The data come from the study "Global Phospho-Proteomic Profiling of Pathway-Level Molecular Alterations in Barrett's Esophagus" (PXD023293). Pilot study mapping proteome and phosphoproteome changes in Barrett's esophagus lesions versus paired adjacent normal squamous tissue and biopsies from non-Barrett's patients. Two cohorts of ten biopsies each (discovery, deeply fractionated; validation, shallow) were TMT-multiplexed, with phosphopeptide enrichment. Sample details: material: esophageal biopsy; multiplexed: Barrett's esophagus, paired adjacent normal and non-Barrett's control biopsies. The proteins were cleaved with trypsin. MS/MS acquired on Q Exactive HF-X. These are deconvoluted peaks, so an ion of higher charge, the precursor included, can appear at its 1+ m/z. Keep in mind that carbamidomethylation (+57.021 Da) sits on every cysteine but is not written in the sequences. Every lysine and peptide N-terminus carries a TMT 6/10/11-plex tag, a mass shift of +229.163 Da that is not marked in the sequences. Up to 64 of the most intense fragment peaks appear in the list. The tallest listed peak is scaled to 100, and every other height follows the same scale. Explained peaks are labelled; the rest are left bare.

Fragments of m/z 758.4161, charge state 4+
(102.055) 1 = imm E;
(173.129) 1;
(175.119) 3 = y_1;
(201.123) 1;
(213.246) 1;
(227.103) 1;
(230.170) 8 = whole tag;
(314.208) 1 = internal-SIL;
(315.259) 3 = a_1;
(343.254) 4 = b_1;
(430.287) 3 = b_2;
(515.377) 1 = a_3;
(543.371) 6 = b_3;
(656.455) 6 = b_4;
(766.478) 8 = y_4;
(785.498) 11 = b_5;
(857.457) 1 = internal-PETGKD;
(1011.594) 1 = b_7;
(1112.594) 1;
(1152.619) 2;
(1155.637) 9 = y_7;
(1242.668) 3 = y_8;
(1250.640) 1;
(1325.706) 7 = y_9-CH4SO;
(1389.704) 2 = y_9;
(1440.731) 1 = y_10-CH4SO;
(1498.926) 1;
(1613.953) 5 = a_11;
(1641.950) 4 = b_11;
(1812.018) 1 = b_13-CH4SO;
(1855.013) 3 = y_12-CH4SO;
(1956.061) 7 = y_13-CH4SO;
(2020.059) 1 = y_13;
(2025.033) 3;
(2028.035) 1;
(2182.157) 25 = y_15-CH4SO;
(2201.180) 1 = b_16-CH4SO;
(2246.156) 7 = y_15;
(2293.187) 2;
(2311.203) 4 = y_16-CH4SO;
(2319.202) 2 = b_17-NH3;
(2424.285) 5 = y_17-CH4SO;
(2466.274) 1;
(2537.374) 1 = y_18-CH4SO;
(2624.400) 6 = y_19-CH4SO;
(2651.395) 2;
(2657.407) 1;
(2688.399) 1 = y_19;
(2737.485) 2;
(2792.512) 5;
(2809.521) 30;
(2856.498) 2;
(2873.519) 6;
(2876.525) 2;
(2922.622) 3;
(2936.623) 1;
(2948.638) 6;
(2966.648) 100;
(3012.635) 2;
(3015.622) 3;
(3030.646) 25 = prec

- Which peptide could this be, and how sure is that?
  #1 ISILEPETGKDM[+15.9949]SPYEAYKR	confident, 99%